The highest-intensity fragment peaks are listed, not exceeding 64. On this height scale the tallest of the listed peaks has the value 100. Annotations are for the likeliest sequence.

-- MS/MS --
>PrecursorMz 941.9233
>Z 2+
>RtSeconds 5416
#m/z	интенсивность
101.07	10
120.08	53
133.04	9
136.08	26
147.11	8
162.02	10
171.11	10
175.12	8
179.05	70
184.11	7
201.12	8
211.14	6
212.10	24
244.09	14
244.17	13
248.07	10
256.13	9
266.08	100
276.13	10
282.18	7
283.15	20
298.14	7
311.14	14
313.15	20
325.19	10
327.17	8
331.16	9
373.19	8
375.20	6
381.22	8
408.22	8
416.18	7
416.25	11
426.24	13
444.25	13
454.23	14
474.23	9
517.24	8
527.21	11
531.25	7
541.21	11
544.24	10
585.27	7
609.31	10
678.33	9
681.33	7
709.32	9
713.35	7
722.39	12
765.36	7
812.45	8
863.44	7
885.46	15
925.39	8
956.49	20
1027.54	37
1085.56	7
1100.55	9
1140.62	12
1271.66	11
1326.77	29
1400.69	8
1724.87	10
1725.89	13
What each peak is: 120.08: imm. F, 133.04: imm. C(cam), 136.08: imm. Y, 179.05: y1, 248.07: y2-H2O, 256.13: internal-PTG, 266.08: y2, 276.13: internal-GFA, 283.15: a2, 311.14: b2, 313.15: internal-NPT, 531.25: internal-PTGFAG, 541.21: y5, 709.32: b6-H2O, 925.39: y9-H2O
Rank 1: FYTDSIVNPTGFAGFSC(+57.02) (0.90)
Modified residues: carbamidomethylation on C17; Formula: C86H119N19O27S; Mass error: +4.1 ppm; Explained intensity: 42%; Cleavages seen: 4 of 16; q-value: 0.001; Protein: Pancreatic triacylglycerol lipase (Pnlip, Q6P8U6); Location: 286-302; Protein's organism: Mus musculus; Precursor neutral mass: 1881.832 Da; Stretches of unproven order: F1-Y2, T3-F12, A13-F15

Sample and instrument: The study's record names Homo sapiens and Mus musculus. Enzyme used for proteolysis: trypsin. Ions fragmented via HCD.